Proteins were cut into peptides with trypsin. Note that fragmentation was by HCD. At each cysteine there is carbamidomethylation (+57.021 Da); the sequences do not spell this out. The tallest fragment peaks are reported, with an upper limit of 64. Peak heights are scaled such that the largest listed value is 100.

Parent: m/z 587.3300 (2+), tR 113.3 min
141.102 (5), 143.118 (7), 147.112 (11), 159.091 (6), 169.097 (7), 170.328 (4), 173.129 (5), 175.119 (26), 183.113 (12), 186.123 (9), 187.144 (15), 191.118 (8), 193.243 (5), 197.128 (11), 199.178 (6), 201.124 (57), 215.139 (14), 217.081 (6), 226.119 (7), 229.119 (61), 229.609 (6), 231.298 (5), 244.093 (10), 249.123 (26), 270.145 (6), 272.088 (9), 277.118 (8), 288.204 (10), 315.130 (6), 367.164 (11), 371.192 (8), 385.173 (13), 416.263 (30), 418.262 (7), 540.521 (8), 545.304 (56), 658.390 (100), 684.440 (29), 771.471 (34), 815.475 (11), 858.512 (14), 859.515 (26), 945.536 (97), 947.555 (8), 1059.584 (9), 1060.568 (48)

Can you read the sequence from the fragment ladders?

The precursor ion at m/z 587.3300 carries charge 2+, so its neutral mass is 1172.645 Da.

y series, C-terminal end first, starting from the mass of water plus a proton (19.018):
y1 175.119: +156.101 = R
y2 288.204: +113.085 = L/I
y3 416.263: +128.059 = Q
y4 545.304: +129.041 = E
y5 658.390: +113.086 = L/I
y6 771.471: +113.081 = L/I
y7 858.512: +87.041 = S
y8 945.536: +87.024 = S
y9 1060.568: +115.032 = D
MH+ exceeds the last y ion by 113.08, corresponding to L/I

This spectrum was matched to LDSSLLEQLR, which has a computed mass of 1172.640 Da. These steps cannot tell L from I.

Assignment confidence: 0.99
Peak identities: y5 658.39, y8 945.54, b2 229.12, a2 201.12, y4 545.30, y9 1060.57, y6 771.47, y3 416.26, y1 175.12, y7 858.51, b4-H2O 385.17, y2 288.20, int LEQ 371.19